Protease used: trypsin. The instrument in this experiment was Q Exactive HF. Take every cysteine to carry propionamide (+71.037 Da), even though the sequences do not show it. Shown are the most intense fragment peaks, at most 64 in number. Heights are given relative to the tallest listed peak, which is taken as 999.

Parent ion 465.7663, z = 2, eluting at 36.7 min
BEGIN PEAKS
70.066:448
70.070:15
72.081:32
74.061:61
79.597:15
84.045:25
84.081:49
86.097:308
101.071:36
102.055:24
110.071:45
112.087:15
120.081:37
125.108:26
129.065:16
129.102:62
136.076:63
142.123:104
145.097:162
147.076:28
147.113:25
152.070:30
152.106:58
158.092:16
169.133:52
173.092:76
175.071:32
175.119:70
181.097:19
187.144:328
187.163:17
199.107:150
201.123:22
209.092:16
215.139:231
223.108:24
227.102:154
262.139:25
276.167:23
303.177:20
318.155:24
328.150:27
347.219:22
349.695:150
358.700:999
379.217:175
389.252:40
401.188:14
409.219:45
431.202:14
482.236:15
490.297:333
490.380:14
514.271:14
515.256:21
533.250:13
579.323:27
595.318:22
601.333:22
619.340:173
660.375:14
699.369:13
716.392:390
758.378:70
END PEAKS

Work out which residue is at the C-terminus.
It is arginine (R).

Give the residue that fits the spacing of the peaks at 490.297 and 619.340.
Delta = 129.043; match: glutamate (E) (residue mass 129.043).

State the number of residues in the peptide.
8 amino acid residues.

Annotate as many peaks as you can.
mz,ion
175.119,y1
276.167,y2
389.252,y3
490.297,y4
619.340,y5
716.392,y6
358.700,y6^2
215.139,b2
158.092,y1-17
601.333,y5-18
699.369,y6-17
349.695,y6-18^2
187.144,a2
181.097,int(TP-18)
199.107,int(TP)
209.092,int(PE-18)
227.102,int(PE)
328.150,int(TPE)
70.066,P immonium
74.061,T immonium
84.045,E-18 immonium
86.097,L/I immonium
102.055,E immonium
112.087,R-17 immonium

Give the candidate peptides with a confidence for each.
LTPETLTR, probability 99%